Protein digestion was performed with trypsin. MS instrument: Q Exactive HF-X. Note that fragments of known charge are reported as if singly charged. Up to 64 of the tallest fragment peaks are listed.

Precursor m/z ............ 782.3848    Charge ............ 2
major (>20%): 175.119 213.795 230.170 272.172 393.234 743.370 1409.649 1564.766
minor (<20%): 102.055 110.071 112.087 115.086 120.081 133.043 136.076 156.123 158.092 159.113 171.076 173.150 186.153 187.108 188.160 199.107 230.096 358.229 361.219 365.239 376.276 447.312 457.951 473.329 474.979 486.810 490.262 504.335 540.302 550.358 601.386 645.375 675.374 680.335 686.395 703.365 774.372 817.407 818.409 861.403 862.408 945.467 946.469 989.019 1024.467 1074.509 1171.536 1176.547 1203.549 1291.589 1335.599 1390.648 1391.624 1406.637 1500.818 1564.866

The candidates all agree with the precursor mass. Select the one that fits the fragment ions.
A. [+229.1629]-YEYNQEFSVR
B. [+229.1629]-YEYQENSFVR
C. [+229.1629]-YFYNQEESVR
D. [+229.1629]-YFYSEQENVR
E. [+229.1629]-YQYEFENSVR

Choice C, [+229.1629]-YFYNQEESVR.

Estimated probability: 99%
Annotation: 102.055: imm. E, 112.087: imm. R-NH3, 120.081: imm. F, 136.076: imm. Y, 158.092: y1-NH3, 175.119: y1, 230.170: cleaved tag, 361.219: y3, 365.239: a1, 393.234: b1, 490.262: y4, 540.302: b2, 675.374: a3, 703.365: b3, 817.407: b4, 861.403: y7, 945.467: b5, 1024.467: y8, 1074.509: b6, 1171.536: y9, 1203.549: b7